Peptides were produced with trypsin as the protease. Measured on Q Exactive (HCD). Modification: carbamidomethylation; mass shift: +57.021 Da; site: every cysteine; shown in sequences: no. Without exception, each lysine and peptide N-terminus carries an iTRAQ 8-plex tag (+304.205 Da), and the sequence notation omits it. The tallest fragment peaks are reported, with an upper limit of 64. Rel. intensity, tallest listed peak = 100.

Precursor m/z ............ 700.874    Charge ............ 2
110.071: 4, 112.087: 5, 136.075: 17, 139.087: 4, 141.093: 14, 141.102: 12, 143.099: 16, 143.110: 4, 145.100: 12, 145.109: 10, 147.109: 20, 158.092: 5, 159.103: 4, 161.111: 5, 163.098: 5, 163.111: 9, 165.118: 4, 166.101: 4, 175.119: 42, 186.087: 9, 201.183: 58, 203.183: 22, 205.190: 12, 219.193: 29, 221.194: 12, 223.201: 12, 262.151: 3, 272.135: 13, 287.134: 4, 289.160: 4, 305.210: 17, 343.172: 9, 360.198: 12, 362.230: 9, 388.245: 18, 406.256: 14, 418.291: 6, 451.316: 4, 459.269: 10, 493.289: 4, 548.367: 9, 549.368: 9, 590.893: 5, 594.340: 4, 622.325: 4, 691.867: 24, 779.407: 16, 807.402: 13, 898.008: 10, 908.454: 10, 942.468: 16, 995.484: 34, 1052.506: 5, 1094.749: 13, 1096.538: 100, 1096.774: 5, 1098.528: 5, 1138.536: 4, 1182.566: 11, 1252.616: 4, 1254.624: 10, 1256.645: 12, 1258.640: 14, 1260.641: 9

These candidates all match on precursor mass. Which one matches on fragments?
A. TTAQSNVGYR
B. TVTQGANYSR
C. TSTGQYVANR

C. Ion matches (b and y): 3 for A, 4 for B and 13 for C.

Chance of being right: 99%
What each peak is:
m/z 175.119: y1
m/z 289.160: y2
m/z 360.198: y3
m/z 459.269: y4
m/z 622.325: y5
m/z 807.402: y7
m/z 908.454: y8
m/z 995.484: y9
m/z 406.256: b1
m/z 493.289: b2
m/z 594.340: b3
m/z 779.407: b5
m/z 942.468: b6
m/z 158.092: y1-NH3
m/z 272.135: y2-NH3
m/z 343.172: y3-NH3
m/z 691.867: p-H2O++
m/z 287.134: internal TGQ
m/z 112.087: R-NH3 immonium
m/z 136.075: Y immonium
m/z 305.210: whole tag